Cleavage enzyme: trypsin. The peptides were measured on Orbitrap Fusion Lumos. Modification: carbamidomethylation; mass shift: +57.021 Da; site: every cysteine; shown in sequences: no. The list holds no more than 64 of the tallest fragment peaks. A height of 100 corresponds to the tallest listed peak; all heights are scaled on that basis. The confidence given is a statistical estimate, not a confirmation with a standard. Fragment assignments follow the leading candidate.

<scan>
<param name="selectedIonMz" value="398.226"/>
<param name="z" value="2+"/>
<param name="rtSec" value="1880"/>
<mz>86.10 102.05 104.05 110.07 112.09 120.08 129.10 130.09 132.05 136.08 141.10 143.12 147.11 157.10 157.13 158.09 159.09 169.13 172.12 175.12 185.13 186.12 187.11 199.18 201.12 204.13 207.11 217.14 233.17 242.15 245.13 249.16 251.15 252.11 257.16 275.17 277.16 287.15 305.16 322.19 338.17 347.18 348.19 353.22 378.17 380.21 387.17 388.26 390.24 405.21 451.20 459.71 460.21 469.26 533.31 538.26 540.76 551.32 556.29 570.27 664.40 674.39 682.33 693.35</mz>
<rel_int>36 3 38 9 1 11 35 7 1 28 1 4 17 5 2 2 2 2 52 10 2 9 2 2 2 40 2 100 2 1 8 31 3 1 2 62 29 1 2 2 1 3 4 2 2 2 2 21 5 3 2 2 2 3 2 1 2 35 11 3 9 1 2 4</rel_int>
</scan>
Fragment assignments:
147.11 y1
204.13 y2
275.17 y3
388.26 y4
551.32 y5
664.40 y6
245.13 b2
129.10 y1-H2O
130.09 y1-NH3
186.12 y2-H2O
187.11 y2-NH3
257.16 y3-H2O
217.14 a2
157.13 internal-LA-CO
185.13 internal-LA
242.15 internal-LAG
249.16 internal-IY-CO
277.16 internal-IY
348.19 internal-YLA
390.24 internal-IYL
405.21 internal-YLAG
86.10 L/I immonium
104.05 M immonium
136.08 Y immonium
First choice: MIYLAGK, about even; or MLYLAGK, about even
These differ only by I and L, which have the same mass.